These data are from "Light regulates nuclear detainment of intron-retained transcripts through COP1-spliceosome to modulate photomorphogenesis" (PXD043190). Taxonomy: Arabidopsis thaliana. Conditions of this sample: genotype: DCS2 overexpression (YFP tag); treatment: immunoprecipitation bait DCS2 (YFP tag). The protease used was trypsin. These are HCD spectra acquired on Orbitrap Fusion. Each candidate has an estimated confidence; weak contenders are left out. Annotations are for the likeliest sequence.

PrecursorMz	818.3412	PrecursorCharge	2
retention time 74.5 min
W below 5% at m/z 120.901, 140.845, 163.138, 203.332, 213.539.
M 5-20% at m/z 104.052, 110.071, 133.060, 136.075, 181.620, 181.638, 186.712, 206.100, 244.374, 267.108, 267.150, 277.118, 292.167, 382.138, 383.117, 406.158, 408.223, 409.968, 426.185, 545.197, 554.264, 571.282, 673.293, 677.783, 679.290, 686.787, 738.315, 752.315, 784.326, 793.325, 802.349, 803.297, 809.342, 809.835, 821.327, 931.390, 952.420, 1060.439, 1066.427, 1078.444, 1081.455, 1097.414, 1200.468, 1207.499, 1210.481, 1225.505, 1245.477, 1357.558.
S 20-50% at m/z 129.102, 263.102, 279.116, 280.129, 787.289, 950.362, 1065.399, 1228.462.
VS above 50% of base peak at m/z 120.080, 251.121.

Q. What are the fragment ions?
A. 133.060 [y1]; 280.129 [y2]; 408.223 [y3]; 571.282 [y4]; 952.420 [y7]; 1081.455 [y8]; 1210.481 [y9]; 1357.558 [y10]; 679.290 [y10++]; 279.116 [b2]; 426.185 [b3]; 821.327 [b6]; 950.362 [b7]; 1065.399 [b8]; 1228.462 [b9]; 752.315 [b11++]; 263.102 [y2-NH3]; 554.264 [y4-NH3]; 251.121 [a2]; 1200.468 [a9]; 809.342 [precursor-H2O++]; 809.835 [precursor-NH3++]; 267.108 [internal EH]; 277.118 [internal FE]; 292.167 [internal YK]; 382.138 [internal HED]; 406.158 [internal FEE]; 545.197 [internal HEDY]; 104.052 [Imm-M]; 110.071 [Imm-H]; 120.080 [Imm-F]; 136.075 [Imm-Y]

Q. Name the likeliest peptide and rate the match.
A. MFFEEHEDYKFN (99%)

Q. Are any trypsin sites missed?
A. n = 1; after K10.